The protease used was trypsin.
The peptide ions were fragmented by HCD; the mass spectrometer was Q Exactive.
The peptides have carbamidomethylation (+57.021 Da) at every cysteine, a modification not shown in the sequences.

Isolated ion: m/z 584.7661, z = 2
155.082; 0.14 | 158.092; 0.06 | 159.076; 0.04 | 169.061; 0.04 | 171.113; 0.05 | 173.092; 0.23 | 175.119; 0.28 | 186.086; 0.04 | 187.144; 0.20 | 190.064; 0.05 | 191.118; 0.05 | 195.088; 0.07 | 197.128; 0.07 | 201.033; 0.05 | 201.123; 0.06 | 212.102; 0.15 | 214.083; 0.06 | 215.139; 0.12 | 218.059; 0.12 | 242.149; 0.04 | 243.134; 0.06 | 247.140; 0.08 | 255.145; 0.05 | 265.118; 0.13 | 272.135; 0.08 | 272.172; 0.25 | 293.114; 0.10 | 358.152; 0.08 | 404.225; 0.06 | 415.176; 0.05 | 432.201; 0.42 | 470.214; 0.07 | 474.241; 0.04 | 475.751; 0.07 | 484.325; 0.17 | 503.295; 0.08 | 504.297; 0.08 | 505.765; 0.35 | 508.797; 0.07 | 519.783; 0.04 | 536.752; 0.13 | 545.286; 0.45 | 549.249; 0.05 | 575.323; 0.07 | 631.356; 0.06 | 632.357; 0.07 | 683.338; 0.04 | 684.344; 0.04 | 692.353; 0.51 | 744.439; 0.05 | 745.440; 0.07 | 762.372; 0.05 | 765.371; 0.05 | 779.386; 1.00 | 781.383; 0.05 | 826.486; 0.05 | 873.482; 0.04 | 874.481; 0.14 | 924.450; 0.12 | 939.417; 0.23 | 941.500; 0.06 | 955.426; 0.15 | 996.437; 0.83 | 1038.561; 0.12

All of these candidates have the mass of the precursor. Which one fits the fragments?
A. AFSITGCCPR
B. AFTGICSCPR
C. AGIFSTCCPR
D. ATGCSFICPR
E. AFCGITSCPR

D, ATGCSFICPR.

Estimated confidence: 99%
What each peak is:
  175.119 y(1)
  272.172 y(2)
  432.201 y(3)
  545.286 y(4)
  692.353 y(5)
  779.386 y(6)
  939.417 y(7)
  470.214 y(7)^2
  996.437 y(8)
  549.249 y(9)^2
  173.092 b(2)
  158.092 y(1)-NH3
  255.145 y(2)-NH3
  415.176 y(3)-NH3
  155.082 b(2)-H2O
  212.102 b(3)-H2O
  159.076 int(TG)
  190.064 int(GC-CO)
  218.059 int(GC)
Apparently also in the isolation window: YEELQVTAGR [z=2] - b(2) 293.114, y(4) 404.225, y(5) 503.295, y(6) 631.356, y(7) 744.439, y(8) 873.482